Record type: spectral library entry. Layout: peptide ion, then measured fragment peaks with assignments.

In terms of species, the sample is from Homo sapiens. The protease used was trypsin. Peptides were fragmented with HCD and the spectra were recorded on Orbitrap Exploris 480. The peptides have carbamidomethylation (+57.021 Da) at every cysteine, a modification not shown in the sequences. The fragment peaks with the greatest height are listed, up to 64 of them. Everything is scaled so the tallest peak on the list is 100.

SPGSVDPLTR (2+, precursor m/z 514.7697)
-----
(110.071,14.5)
(120.081,8.4)
(129.102,8.9)
(155.082,7.9) [internal PG]
(157.097,49.1) [a_2]
(173.129,6.6)
(175.119,10.6) [y_1]
(185.091,31.9) [b_2]
(227.103,13.0)
(227.677,7.8)
(233.910,5.2)
(242.113,16.5) [b_3]
(244.093,7.1)
(270.236,5.4)
(300.170,5.6)
(311.132,10.5) [b_4-18]
(329.144,11.5) [b_4]
(367.202,6.0)
(389.247,12.1) [y_3]
(410.202,11.2) [b_5-18]
(453.257,6.2)
(456.209,12.9) [internal PGSVD]
(462.248,8.0) [y_9-18^2]
(470.928,8.0)
(471.255,77.2) [y_9^2]
(471.594,7.1)
(486.302,100.0) [y_4]
(539.263,6.0)
(543.236,7.9) [b_6]
(559.353,17.0)
(585.369,10.6)
(593.342,6.3)
(601.328,33.0) [y_5]
(615.418,11.0)
(700.400,19.0) [y_6]
(787.427,24.5) [y_7]
(802.867,6.3)
(829.493,8.9)
(844.450,82.3) [y_8]
(845.442,32.0)
(970.561,8.0)
(1071.607,8.7)
-----
Match probability: 99%